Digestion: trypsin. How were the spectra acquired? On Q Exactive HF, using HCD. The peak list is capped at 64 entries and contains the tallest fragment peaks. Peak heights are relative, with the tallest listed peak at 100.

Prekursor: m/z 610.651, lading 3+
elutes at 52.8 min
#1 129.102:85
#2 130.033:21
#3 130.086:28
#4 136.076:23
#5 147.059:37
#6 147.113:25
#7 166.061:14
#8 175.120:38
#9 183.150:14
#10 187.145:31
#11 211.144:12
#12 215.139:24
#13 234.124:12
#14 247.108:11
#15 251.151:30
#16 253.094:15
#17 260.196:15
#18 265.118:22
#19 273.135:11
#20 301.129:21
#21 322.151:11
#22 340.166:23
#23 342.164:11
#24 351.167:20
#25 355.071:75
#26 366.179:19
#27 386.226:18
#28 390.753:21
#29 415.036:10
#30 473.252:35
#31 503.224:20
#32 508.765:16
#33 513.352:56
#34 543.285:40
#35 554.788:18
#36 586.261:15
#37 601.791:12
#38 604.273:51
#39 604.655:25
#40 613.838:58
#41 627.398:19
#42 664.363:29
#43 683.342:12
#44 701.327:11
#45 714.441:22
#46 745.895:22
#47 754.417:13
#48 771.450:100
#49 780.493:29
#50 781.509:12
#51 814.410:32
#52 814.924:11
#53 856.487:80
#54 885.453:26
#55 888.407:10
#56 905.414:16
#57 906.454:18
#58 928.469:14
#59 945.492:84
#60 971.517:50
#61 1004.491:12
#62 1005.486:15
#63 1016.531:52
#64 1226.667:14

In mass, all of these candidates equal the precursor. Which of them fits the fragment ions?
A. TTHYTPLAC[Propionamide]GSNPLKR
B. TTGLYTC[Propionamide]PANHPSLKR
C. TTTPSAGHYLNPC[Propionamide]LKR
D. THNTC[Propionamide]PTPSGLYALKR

Select A (TTHYTPLAC[Propionamide]GSNPLKR). Number of matched b and y ions: 20 for A, 2 for B, 2 for C and 1 for D.

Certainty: firm, 99%
Marked peaks:
136.076	imm Y
175.120	y(1)
183.150	int. PL-CO
211.144	int. PL
247.108	int. YT-H2O
265.118	int. YT
273.135	int. HY-CO
301.129	int. HY
322.151	b(3)-H2O
340.166	b(3)
342.164	b(6)-H2O++
351.167	b(6)++
386.226	y(7)++
473.252	y(8)++
503.224	b(4)
508.765	y(9)++
513.352	y(4)
543.285	y(14)+++
586.261	b(5)-H2O
604.273	b(5)
613.838	y(11)++
627.398	y(5)
664.363	y(12)++
701.327	b(6)
745.895	y(13)++
754.417	y(7)-NH3
771.450	y(7)
814.410	b(7)
885.453	b(8)
928.469	y(8)-NH3
945.492	y(8)
1016.531	y(9)
1226.667	y(11)